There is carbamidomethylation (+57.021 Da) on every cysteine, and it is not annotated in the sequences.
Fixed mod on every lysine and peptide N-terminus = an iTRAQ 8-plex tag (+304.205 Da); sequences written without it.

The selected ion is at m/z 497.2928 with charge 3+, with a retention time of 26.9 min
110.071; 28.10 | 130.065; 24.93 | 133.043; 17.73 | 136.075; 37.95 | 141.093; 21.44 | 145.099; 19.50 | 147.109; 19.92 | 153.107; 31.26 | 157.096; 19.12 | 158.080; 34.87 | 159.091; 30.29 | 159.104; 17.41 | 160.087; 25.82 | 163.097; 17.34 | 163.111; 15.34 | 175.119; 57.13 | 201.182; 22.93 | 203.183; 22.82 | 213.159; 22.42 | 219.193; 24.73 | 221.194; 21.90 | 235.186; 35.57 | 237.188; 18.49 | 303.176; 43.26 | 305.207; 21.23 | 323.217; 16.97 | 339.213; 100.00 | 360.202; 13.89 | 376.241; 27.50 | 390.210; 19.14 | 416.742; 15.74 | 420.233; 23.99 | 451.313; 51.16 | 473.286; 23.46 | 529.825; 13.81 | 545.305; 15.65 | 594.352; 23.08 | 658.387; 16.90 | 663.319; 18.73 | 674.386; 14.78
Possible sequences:
* EREIIIEQR: 99%
Modified residues: only the fixed ones
Calculated monoisotopic mass: 1488.8567 Da
Backbone bonds with an ion: 6 of 8
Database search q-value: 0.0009
Labelled peaks:
175.119 → y1 +R
303.176 → y2 +Q
545.305 → y4 +IE
658.387 → y5 +I
360.202 → b3^2 +ERE
416.742 → b4^2 +I
473.286 → b5^2 +I
529.825 → b6^2 +I
594.352 → b7^2 +E

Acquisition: Origin (species): Penaeus vannamei. Sample conditions: material: hepatopancreas; treatment: white spot syndrome virus infection; time: 12 h post infection. Protease for the digest: trypsin. The instrument in this experiment was Q Exactive HF.